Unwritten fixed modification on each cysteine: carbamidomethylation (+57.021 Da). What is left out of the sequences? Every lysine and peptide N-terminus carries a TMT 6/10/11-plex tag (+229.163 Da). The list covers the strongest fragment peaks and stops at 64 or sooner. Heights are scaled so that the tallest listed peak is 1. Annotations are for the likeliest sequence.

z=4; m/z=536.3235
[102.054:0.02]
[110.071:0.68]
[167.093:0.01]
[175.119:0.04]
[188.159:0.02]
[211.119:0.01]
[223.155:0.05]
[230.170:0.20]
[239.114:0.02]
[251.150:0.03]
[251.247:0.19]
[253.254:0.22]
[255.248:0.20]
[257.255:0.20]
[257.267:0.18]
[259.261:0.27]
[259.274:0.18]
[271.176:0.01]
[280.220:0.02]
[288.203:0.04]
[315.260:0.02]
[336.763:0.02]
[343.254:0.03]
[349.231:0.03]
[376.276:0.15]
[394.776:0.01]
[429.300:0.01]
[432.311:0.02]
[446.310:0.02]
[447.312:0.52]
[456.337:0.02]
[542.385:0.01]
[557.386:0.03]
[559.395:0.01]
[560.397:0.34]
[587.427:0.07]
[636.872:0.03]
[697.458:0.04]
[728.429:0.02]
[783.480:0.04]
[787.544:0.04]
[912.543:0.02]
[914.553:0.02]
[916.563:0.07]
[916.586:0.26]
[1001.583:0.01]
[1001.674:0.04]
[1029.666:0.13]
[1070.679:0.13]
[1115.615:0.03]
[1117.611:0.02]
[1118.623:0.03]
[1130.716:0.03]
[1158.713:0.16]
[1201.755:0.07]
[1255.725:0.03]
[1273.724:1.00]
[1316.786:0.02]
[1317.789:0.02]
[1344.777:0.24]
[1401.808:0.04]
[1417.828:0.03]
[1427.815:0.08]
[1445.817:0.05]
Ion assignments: 376.276 y1, 447.312 y2, 560.397 y3, 697.458 y4, 349.231 y4(2+), 587.427 b1, 787.544 b3, 916.586 b4, 1029.666 b5, 1158.713 b6, 1344.777 b8, 1445.817 b9, 429.300 y2-H2O, 542.385 y3-H2O, 1255.725 b7-H2O, 1427.815 b9-H2O, 1001.674 a5, 1130.716 a6, 1316.786 a8, 1417.828 a9, 211.119 internal-TH-CO, 223.155 internal-HL-CO, 239.114 internal-TH, 251.150 internal-HL, 102.054 imm E, 110.071 imm H, 230.170 tag ion, 1317.789 a8+i
Top hit: KISEIEDATHLAK, 99%
Modified residues: only the fixed ones | Theoretical neutral mass: 2141.2665 Da | Intensity explained: 50% | Cleavages seen: 10 of 12 | Protein: Band 7 domain-containing protein (MGAL_10B043190, A0A8B6GGD0) | Taxon: Mytilus galloprovincialis | Order taken from the database: I2-S3, D7-A8

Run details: The sample under study is from Mytilus galloprovincialis. The sample: material: oocytes; multiplexed conditions: seawater control, DMSO 1.5 M, ethylene glycol 1.5 M, each cryoprotectant with flash freezing or monitored slow freezing; fraction: 5. The digest was prepared with trypsin. Instrument used: LTQ Orbitrap Elite.